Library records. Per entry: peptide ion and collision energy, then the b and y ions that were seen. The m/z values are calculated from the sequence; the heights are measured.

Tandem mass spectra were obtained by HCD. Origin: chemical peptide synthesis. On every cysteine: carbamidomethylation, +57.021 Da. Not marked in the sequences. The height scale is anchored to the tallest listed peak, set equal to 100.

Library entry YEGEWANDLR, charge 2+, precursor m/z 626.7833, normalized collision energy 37
175.119 = 20 y1
288.203 = 100 y2
293.113 = 33 b2
350.135 = 15 b3
403.230 = 5 y3
479.177 = 2 b4
517.273 = 12 y4
588.310 = 32 y5
774.389 = 40 y6
903.432 = 6 y7
960.453 = 57 y8
1089.496 = 12 y9

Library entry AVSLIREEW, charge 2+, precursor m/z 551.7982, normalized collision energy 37
171.113 = 24 b2
205.097 = 10 y1
258.145 = 8 b3
371.229 = 1 b4
619.283 = 15 y4
640.414 = 1 b6
732.367 = 34 y5
769.457 = 1 b7
845.452 = 15 y6
898.499 = 4 b8
932.484 = 100 y7
1031.552 = 2 y8

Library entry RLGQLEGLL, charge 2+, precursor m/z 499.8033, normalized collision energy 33
132.102 = 28 y1
245.186 = 6 y2
270.192 = 1 b2
284.682 = 2 b5^2
327.214 = 1 b3
349.203 = 3 b6^2
377.714 = 3 b7^2
455.272 = 17 b4
568.357 = 15 b5
697.399 = 22 b6
754.421 = 100 b7
867.505 = 31 b8

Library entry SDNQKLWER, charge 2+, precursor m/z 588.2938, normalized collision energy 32
175.119 = 32 y1
203.066 = 17 b2
287.135 = 3 b5^2
304.162 = 19 y2
317.109 = 11 b3
366.214 = 5 y5^2
430.243 = 3 y6^2
445.168 = 11 b4
487.264 = 30 y7^2
490.241 = 72 y3
544.778 = 10 y8^2
573.263 = 3 b5
603.325 = 100 y4
686.347 = 11 b6
731.420 = 67 y5
859.478 = 21 y6
872.426 = 3 b7
973.521 = 12 y7
1001.469 = 2 b8
1088.548 = 1 y8

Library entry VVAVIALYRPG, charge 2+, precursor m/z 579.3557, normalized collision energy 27
173.092 = 21 y2
199.144 = 62 b2
270.181 = 86 b3
329.193 = 13 y3
369.250 = 45 b4
395.235 = 4 y7^2
482.334 = 12 b5
492.257 = 36 y4
493.313 = 4 b9^2
553.371 = 12 b6
605.341 = 41 y5
666.455 = 4 b7
676.378 = 91 y6
789.462 = 100 y7
888.530 = 26 y8
959.567 = 73 y9
985.619 = 18 b9
1058.636 = 3 y10

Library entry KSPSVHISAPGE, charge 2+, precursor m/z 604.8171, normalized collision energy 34
148.060 = 8 y1
205.082 = 5 y2
216.134 = 7 b2
302.135 = 100 y3
318.677 = 4 b6^2
373.172 = 9 y4
375.219 = 2 b7^2
418.735 = 3 b8^2
454.253 = 3 b9^2
497.254 = 2 y10^2
499.287 = 3 b5
502.780 = 2 b10^2
573.288 = 1 y6
636.346 = 6 b6
710.347 = 5 y7
749.430 = 5 b7
809.415 = 1 y8
836.462 = 4 b8
907.500 = 16 b9
993.500 = 7 y10
1080.532 = 2 y11

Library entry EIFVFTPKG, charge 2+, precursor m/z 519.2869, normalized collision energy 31
204.134 = 11 y2
243.134 = 29 b2
301.187 = 100 y3
324.689 = 2 y6^2
390.202 = 9 b3
398.224 = 6 y7^2
402.235 = 38 y4
549.303 = 70 y5
648.372 = 41 y6
795.440 = 76 y7